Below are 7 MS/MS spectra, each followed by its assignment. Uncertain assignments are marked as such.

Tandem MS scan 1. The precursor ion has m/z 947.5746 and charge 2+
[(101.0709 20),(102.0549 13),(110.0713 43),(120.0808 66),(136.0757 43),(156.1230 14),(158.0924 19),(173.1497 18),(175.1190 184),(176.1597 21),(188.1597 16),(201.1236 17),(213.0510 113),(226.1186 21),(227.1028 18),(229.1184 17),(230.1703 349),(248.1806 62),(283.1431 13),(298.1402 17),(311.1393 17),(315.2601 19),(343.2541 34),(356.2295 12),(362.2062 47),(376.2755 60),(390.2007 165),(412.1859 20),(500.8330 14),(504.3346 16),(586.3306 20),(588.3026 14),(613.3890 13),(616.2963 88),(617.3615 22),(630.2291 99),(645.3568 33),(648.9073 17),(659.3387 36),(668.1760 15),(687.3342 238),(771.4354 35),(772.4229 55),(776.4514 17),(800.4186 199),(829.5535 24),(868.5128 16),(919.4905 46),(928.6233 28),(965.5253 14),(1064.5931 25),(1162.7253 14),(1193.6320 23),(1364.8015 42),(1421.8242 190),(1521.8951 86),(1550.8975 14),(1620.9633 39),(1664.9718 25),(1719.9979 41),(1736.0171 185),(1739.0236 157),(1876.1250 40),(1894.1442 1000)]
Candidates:
* [+229.1629]-LK[+229.1629]EVFSMAGVVVR picked at isotope +1	very strong, 99%
Mods: a TMT 6/10/11-plex tag on the N-terminus and a TMT 6/10/11-plex tag on K2 | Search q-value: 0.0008 | Organism: Homo sapiens | Neutral mass: 1893.135 Da (M+1 peak)
Interpreted peaks: y1 at 175.1190 | y9 at 965.5253 | y10 at 1064.5931 | y11 at 1193.6320 | y12 at 1550.8975 | b1 at 343.2541 | b3 at 829.5535 | b4 at 928.6233 | b6 at 1162.7253 | b8 at 1364.8015 | b9 at 1421.8242 | y1-NH3 at 158.0924 | y3-NH3 at 356.2295 | a1 at 315.2601 | imm. E at 102.0549 | imm. F at 120.0808 | whole tag at 230.1703

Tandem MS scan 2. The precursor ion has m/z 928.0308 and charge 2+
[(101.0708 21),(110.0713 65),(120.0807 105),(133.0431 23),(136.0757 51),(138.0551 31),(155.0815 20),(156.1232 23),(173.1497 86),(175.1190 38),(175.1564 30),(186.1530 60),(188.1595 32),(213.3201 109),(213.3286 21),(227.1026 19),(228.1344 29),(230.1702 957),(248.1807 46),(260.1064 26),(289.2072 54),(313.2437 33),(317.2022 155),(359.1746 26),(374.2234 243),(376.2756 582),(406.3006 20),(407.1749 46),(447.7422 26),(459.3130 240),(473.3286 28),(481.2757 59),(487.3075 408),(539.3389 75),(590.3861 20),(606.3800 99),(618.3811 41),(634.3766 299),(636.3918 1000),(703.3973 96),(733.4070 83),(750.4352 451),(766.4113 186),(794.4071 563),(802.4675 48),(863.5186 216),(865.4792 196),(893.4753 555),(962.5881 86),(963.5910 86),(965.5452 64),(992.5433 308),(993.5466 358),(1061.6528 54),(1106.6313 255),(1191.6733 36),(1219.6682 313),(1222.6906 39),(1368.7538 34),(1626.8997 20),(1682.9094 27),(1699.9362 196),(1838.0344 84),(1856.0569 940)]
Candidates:
* [+229.1629]-SGLFC[+57.0215]VVINPYK[+229.1629]	very strong, 99%
Mods: a TMT 6/10/11-plex tag on the N-terminus, carbamidomethylation on C5 and a TMT 6/10/11-plex tag on K12 | Error: -0.5 ppm | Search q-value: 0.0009 | Neutral mass: 1854.047 Da | Specificity: one end was not made by the enzyme
Interpreted peaks: y1 at 376.2756 | y2 at 539.3389 | y3 at 636.3918 | y4 at 750.4352 | y5 at 863.5186 | y6 at 962.5881 | y7 at 1061.6528 | y9 at 1368.7538 | b1 at 317.2022 | b2 at 374.2234 | b3 at 487.3075 | b4 at 634.3766 | b5 at 794.4071 | b6 at 893.4753 | b7 at 992.5433 | b9 at 1219.6682 | y3-H2O at 618.3811 | y4-NH3 at 733.4070 | a1 at 289.2072 | a3 at 459.3130 | a4 at 606.3800 | a5 at 766.4113 | a6 at 865.4792 | a9 at 1191.6733 | int(IN) at 228.1344 | int(C[+57.0215]V) at 260.1064 | int(C[+57.0215]VV) at 359.1746 | int(FC[+57.0215]V) at 407.1749 | imm. F at 120.0807 | imm. C(cam) at 133.0431 | imm. Y at 136.0757 | whole tag at 230.1702 | y6 M+1 at 963.5910 | b7 M+1 at 993.5466

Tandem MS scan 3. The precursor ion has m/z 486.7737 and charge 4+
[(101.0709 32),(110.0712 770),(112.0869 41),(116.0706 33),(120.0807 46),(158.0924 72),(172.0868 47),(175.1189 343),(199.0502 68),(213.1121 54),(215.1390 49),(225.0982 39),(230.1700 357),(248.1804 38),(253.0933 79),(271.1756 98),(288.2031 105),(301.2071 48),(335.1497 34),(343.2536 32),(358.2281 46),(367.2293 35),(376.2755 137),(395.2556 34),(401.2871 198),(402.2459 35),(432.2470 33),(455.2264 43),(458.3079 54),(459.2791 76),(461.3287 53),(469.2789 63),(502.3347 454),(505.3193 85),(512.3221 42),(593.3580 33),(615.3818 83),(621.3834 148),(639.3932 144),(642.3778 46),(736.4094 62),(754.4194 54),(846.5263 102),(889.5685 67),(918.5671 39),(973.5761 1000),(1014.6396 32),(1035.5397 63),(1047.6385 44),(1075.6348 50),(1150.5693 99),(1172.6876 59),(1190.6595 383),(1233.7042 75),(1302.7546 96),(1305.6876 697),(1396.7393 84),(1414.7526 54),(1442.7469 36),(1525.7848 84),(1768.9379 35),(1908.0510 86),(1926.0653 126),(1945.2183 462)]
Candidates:
* [+229.1629]-AMK[+229.1629]GAGTDDHTLIR	very strong, 99%
Mods: a TMT 6/10/11-plex tag on the N-terminus and a TMT 6/10/11-plex tag on K3 | Error: -0.4 ppm | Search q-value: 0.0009 | Organism: Homo sapiens | Neutral mass: 1943.066 Da | Specificity: one end was not made by the enzyme
Interpreted peaks: y1 at 175.1189 | y2 at 288.2031 | y3 at 401.2871 | y4 at 502.3347 | y5 at 639.3932 | y6 at 754.4194 | b1 at 301.2071 | b2 at 432.2470 | b3²⁺ at 395.2556 | b4 at 846.5263 | b7 at 1075.6348 | b8 at 1190.6595 | b9 at 1305.6876 | b10 at 1442.7469 | y1-NH3 at 158.0924 | y2-NH3 at 271.1756 | y5-H2O at 621.3834 | y6-H2O at 736.4094 | b11-H2O at 1525.7848 | a7 at 1047.6385 | a10 at 1414.7526 | int(TL) at 215.1390 | int(DH-CO) at 225.0982 | int(DH) at 253.0933 | imm. H at 110.0712 | imm. R-NH3 at 112.0869 | whole tag at 230.1700

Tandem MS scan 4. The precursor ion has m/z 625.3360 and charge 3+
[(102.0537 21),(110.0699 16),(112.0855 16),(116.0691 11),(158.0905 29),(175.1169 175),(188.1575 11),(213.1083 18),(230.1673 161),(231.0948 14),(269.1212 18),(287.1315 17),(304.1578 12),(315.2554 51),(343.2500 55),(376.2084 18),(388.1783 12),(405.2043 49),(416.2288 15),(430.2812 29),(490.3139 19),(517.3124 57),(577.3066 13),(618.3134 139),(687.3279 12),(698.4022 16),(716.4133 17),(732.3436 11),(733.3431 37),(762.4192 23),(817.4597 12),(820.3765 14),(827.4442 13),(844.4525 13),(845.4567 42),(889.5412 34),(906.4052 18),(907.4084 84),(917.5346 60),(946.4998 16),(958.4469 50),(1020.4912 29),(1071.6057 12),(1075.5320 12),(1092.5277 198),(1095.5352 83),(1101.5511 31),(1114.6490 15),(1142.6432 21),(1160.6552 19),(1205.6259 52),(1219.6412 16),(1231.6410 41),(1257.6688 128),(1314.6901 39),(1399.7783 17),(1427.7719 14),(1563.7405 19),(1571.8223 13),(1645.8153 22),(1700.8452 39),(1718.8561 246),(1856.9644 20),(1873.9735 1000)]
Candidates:
* [+229.1629]-GESGK[+229.1629]PGANGLSGER	moderate, 80%
Neutral mass: 1872.986 Da
Interpreted peaks: y1 at 175.1169 | y2 at 304.1578 | y6 at 618.3134 | b2 at 416.2288 | b5 at 917.5346 | b7 at 1071.6057 | b8 at 1142.6432 | y1-NH3 at 158.0905 | y2-NH3 at 287.1315 | a5 at 889.5412 | a8 at 1114.6490 | imm. E at 102.0537 | imm. R-NH3 at 112.0855 | whole tag at 230.1673

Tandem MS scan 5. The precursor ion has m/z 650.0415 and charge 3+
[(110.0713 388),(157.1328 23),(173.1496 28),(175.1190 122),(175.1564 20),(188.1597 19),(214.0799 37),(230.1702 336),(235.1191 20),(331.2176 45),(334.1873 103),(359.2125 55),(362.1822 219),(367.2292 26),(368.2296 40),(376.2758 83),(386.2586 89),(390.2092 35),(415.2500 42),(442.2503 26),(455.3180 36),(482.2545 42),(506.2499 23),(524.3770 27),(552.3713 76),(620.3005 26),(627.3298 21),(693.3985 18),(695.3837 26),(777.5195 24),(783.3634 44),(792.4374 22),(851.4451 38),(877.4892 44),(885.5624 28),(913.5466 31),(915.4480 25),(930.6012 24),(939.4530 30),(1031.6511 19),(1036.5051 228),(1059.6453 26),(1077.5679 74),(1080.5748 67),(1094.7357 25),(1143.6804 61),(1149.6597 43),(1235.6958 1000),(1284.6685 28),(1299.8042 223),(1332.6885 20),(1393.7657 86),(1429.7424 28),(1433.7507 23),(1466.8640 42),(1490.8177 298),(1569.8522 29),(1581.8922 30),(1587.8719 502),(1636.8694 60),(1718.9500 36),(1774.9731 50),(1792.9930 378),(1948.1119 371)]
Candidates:
* [+229.1629]-HDNEETFLK[+229.1629]K[+229.1629]	weak, 45%
Neutral mass: 1947.103 Da
Interpreted peaks: y1 at 376.2758 | y5 at 1094.7357 | y8 at 1466.8640 | y9 at 1581.8922 | b1 at 367.2292 | b2 at 482.2545 | precursor at 1948.1119 | imm. H at 110.0713 | whole tag at 230.1702

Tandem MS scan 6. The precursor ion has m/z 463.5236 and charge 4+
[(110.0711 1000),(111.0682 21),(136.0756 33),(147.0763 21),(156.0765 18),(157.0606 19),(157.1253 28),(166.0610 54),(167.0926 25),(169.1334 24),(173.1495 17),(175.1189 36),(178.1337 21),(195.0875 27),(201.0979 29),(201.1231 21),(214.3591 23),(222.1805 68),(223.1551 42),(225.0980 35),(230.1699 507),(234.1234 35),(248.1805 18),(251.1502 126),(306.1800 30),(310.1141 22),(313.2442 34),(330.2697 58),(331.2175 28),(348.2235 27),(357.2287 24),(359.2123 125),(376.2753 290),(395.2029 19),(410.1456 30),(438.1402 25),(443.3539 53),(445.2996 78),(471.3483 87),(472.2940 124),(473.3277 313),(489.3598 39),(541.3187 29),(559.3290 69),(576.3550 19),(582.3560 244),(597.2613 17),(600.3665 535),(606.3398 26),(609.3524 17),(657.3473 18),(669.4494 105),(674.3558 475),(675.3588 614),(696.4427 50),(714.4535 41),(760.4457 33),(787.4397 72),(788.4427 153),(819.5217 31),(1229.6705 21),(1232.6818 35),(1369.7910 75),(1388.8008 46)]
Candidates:
* K[+229.1629]ISSDLDGHPVPK[+229.1629]	weak, 40%
* [+229.1629]-KISSDLDGHPVPK[+229.1629]	very weak, 5%
Neutral mass: 1850.065 Da
Interpreted peaks (top candidate): y1 at 376.2753 | y2 at 473.3277 | y4 at 669.4494 | b2 at 471.3483 | b5 at 760.4457 | a1 at 330.2697 | a2 at 443.3539 | int(DGH) at 310.1141 | imm. H at 110.0711 | whole tag at 230.1699

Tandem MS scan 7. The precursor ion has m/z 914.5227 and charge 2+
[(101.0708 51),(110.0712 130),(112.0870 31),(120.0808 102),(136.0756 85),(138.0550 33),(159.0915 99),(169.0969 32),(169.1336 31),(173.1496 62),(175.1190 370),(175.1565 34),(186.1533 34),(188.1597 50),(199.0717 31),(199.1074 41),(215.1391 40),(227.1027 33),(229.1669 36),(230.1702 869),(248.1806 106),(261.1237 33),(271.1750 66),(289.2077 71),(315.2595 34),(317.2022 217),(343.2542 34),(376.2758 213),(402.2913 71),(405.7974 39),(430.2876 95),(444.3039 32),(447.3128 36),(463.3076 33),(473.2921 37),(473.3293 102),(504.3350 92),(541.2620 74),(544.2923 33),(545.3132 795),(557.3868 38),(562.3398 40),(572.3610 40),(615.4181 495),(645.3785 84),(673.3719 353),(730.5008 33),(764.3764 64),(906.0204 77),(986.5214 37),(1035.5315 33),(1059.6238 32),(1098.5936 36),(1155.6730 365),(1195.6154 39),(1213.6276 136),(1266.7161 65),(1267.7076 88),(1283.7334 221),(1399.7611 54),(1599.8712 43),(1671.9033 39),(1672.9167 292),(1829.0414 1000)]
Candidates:
* [+229.1629]-SLDQPGGTLDLTLIR	very strong, 99%
Mods: a TMT 6/10/11-plex tag on the N-terminus | Error: +0.2 ppm | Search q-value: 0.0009 | Organism: Homo sapiens | Neutral mass: 1827.031 Da | Specificity: one end was not made by the enzyme
Interpreted peaks: y1 at 175.1190 | y5 at 615.4181 | y11 at 1155.6730 | y12 at 1283.7334 | b1 at 317.2022 | b2 at 430.2876 | b3 at 545.3132 | b4 at 673.3719 | b9 at 1098.5936 | b10 at 1213.6276 | y2-NH3 at 271.1750 | y12-NH3 at 1266.7161 | b10-H2O at 1195.6154 | a1 at 289.2077 | a2 at 402.2913 | a4 at 645.3785 | int(TL) at 215.1391 | int(PGGTLD) at 541.2620 | imm. Q at 101.0708 | imm. R-NH3 at 112.0870 | whole tag at 230.1702

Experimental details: Species of origin: Homo sapiens. The proteins underwent trypsin digestion. MS used: Q Exactive HF-X. Multiply charged fragments may be listed at their singly charged m/z, since the data were charge-deconvoluted.